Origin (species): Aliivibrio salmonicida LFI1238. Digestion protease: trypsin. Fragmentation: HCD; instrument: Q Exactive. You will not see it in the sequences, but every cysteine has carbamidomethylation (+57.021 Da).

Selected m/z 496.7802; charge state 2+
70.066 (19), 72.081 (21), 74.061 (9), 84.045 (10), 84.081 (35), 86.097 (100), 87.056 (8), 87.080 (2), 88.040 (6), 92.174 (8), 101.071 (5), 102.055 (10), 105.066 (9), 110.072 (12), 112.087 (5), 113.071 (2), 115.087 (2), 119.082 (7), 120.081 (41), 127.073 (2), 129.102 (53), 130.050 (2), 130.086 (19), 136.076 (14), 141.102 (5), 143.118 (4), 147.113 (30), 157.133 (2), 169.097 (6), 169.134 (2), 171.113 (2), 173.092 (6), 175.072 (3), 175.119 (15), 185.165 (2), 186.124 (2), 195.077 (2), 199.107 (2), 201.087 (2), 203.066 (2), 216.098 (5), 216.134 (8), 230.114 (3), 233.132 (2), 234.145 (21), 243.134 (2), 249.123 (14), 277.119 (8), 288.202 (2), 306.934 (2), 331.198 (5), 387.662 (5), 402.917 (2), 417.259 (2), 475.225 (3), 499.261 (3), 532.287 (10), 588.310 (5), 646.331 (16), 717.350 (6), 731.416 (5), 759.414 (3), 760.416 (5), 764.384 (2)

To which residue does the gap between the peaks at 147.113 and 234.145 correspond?
Observed 87.032, residue mass 87.032, matched to serine (S).

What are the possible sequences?
RIFDNISK, very strong

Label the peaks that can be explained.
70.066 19 unassigned
72.081 21 unassigned
74.061 9 unassigned
84.045 10 unassigned
84.081 35 imm K-NH3
86.097 100 imm L/I
87.056 8 imm N
87.080 2 unassigned
88.040 6 imm D
92.174 8 unassigned
101.071 5 unassigned
102.055 10 unassigned
105.066 9 unassigned
110.072 12 unassigned
112.087 5 imm R-NH3
113.071 2 unassigned
115.087 2 unassigned
119.082 7 unassigned
120.081 41 imm F
127.073 2 unassigned
129.102 53 y1-H2O
130.050 2 unassigned
130.086 19 y1-NH3
136.076 14 unassigned
141.102 5 unassigned
143.118 4 unassigned
147.113 30 y1
157.133 2 unassigned
169.097 6 unassigned
169.134 2 unassigned
171.113 2 unassigned
173.092 6 unassigned
175.072 3 unassigned
175.119 15 unassigned
185.165 2 unassigned
186.124 2 unassigned
195.077 2 unassigned
199.107 2 unassigned
201.087 2 unassigned
203.066 2 unassigned
216.098 5 unassigned
216.134 8 y2-H2O
230.114 3 unassigned
233.132 2 unassigned
234.145 21 y2
243.134 2 unassigned
249.123 14 unassigned
277.119 8 unassigned
288.202 2 unassigned
306.934 2 unassigned
331.198 5 unassigned
387.662 5 unassigned
402.917 2 unassigned
417.259 2 b3
475.225 3 unassigned
499.261 3 unassigned
532.287 10 b4
588.310 5 unassigned
646.331 16 b5
717.350 6 unassigned
731.416 5 a6
759.414 3 b6
760.416 5 unassigned
764.384 2 unassigned

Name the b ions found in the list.
b3, b4, b5 and b6.

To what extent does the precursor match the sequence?
Theoretical m/z = 496.7798, thus error = +0.8 ppm.